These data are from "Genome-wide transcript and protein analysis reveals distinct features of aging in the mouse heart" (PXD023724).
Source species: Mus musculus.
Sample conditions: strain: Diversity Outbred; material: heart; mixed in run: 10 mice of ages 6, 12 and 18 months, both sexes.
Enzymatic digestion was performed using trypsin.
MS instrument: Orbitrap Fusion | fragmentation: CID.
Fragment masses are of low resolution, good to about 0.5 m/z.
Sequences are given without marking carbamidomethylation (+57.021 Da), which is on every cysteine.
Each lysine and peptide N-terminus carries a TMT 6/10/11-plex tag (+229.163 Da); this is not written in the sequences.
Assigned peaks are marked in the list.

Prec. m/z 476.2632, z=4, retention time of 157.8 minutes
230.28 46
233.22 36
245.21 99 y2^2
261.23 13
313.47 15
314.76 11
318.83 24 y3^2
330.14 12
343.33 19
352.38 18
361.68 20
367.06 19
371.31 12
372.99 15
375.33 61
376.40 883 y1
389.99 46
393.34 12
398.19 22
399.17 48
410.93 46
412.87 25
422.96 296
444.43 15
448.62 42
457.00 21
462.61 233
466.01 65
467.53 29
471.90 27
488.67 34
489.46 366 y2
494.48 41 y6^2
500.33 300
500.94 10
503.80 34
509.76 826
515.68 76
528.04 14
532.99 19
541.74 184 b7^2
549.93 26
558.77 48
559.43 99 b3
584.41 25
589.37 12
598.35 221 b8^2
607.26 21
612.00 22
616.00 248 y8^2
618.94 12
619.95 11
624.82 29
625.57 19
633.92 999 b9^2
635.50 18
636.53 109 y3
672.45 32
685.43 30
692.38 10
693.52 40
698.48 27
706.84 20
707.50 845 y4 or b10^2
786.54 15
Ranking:
#1 IESLNEEIAFLK with a calcium ion in place of two protons (+37.947 Da) (unlocalised) (prob. 90%)
From protein: Desmin (Des, P31001)
Taxon: Mus musculus